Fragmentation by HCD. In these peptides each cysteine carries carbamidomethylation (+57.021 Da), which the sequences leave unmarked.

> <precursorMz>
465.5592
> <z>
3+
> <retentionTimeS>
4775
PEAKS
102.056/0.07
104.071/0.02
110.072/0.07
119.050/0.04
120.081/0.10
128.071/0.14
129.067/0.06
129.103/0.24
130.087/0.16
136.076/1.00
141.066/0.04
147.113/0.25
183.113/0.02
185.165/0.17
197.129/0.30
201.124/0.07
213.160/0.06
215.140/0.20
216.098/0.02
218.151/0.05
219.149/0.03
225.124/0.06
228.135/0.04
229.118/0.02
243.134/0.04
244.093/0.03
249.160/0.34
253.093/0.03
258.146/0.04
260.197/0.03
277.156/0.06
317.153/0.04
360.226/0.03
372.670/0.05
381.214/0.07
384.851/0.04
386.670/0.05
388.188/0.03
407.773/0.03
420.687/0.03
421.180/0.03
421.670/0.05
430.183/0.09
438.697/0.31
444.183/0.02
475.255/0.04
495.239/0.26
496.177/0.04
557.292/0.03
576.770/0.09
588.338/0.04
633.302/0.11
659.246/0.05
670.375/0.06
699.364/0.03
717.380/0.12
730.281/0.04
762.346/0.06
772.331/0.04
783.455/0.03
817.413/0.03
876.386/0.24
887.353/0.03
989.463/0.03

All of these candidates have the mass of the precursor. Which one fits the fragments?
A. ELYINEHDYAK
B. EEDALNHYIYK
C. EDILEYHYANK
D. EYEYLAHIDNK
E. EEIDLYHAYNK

Which one? A, ELYINEHDYAK. Count the b and y ions that match: 12 for A, 2 for B, 2 for C, 2 for D and 2 for E.

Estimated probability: 99%
Ion assignments: 102.06 -> a1, 110.07 -> immonium H, 129.10 -> y1-H2O, 130.09 -> y1-NH3, 136.08 -> immonium Y, 147.11 -> y1, 201.12 -> y2-NH3, 215.14 -> a2, 216.10 -> int(NE-CO), 218.15 -> y2, 225.12 -> b2-H2O, 228.14 -> int(IN), 243.13 -> b2, 244.09 -> int(NE), 249.16 -> int(LY-CO), 253.09 -> int(HD), 277.16 -> int(LY), 317.15 -> y5++, 372.67 -> y6-H2O++, 381.21 -> y3, 384.85 -> y9+++, 388.19 -> b3-H2O, 430.18 -> y7-NH3++, 438.70 -> y7++, 495.24 -> y8++, 496.18 -> int(NEHD), 576.77 -> y9++, 633.30 -> y5, 762.35 -> y6, 876.39 -> y7, 989.46 -> y8